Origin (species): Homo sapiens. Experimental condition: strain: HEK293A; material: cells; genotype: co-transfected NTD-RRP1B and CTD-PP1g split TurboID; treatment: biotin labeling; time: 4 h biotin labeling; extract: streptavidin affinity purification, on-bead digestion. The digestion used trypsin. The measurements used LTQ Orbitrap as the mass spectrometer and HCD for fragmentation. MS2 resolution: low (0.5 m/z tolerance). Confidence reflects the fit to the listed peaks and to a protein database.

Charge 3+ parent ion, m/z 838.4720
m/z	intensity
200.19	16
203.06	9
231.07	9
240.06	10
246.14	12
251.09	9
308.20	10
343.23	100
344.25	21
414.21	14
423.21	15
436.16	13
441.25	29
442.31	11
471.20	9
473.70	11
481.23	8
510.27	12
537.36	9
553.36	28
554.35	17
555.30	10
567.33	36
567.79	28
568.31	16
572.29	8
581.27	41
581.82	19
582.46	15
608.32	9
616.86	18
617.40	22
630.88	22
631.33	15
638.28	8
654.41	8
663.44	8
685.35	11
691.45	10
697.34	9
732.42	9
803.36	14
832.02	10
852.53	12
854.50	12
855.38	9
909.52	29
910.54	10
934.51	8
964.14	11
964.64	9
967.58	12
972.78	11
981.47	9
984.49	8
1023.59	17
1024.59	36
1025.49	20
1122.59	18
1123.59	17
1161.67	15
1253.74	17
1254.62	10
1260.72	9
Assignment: AQKLLHYLGHVMVNGPTTPIPVK - 0.99
Mods: none; Formula: C116H189N31O29S; Backbone bonds with an ion: 16 of 22; From protein: Pyruvate carboxylase, mitochondrial (PC, P11498); Species: Homo sapiens; Neutral mass: 2512.394 Da; Residues the ladder does not order: A1-Q2, K3-L4, L5-H6, P16-T17, P19-I20, V22-K23
Fragment assignments: 200.19 b2, 246.14 y2, 343.23 y3, 441.25 b4, 442.31 b4 isotope, 537.36 b5-NH3, 553.36 y5, 581.27 b10^2+, 630.88 b11^2+, 654.41 y6, 663.44 a6, 691.45 b6, 852.53 y8, 854.50 b7, 909.52 y9, 910.54 y9 isotope, 967.58 b8, 981.47 b18^2+, 1023.59 y10, 1024.59 b9, 1025.49 b9 isotope, 1122.59 y11, 1161.67 b10, 1253.74 y12, 1254.62 y12 isotope, 1260.72 b11